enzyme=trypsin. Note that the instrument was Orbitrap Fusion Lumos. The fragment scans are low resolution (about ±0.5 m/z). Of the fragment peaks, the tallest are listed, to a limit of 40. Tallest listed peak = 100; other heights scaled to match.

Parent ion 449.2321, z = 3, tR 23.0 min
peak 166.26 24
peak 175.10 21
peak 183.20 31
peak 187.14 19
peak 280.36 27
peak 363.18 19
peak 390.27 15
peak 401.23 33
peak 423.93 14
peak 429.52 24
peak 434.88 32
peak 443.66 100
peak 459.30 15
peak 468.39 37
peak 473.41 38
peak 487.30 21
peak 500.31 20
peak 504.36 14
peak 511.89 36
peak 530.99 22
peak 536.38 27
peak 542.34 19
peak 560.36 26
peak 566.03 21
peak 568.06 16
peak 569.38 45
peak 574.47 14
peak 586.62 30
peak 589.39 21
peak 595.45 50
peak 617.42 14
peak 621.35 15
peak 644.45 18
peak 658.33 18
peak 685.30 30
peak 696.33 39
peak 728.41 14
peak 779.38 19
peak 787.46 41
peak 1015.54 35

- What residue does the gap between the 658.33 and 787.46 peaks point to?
  The separation is 129.13, consistent with glutamate (E) at residue mass 129.04.

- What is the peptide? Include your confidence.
  - REDVTGEVERR - very high, 99%

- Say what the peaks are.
  - 175.10: y_1
- 166.26: y_2^2+
- 280.36: y_4^2+
- 423.93: y_7^2+
- 473.41: y_8^2+
- 530.99: y_9^2+
- 595.45: y_10^2+
- 401.23: b_3
- 500.31: b_4
- 658.33: b_6
- 787.46: b_7
- 1015.54: b_9
- 542.34: y_4-NH3
- 728.41: y_6-NH3
- 434.88: b_8-H2O^2+
- 586.62: b_10^2+ or y_10-H2O^2+

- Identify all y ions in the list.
  y1, y2, y4, y7, y8, y9 and y10.

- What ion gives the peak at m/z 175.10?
  The peak at m/z 175.10 comes from y_1, that is, the last residue (R), charge 1+.